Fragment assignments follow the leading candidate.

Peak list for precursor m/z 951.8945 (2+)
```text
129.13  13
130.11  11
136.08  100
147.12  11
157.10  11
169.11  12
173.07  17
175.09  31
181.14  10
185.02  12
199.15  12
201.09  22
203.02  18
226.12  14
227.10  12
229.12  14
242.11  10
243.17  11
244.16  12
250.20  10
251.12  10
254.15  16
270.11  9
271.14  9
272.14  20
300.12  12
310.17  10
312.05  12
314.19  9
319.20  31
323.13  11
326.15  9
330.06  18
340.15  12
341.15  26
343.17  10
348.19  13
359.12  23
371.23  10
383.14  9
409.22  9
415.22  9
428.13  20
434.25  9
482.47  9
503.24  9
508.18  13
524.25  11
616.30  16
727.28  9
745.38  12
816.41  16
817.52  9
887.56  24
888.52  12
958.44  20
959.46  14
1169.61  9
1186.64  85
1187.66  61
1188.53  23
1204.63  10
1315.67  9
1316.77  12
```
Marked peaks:
  157.10 y1-H2O
  175.09 y1 or a2
  185.02 b2-H2O
  203.02 b2
  272.14 b3-H2O
  319.20 y3
  359.12 b4-H2O
  434.25 y4
  503.24 y5-H3PO4
  616.30 y6-H3PO4
  745.38 y7-H3PO4
  816.41 y8-H3PO4
  817.52 y8-H3PO4 isotope
  887.56 y9-H3PO4
  888.52 y9-H3PO4 isotope
  958.44 y10-H3PO4
  959.46 y10-H3PO4 isotope
  1186.64 y12-H3PO4
  1315.67 y13-H3PO4
Possible peptides:
1) DSSSLEPMAAAELS[Phospho]DSGR | very strong, 98%
Calculated mass: 1901.7714 Da
Share of listed intensity explained: 36%
Backbone bonds with an ion: 3 of 17
Protein match: (E3-independent) E2 ubiquitin-conjugating enzyme UBE2O (Ube2o, Q6ZPJ3)
Position in protein: 1162-1179
Measured neutral mass: 1901.774 Da

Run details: Derived from Mus musculus. Mass spectrometer used: Orbitrap Fusion Lumos. Fragments were measured at unit resolution, so match them within 0.5 m/z.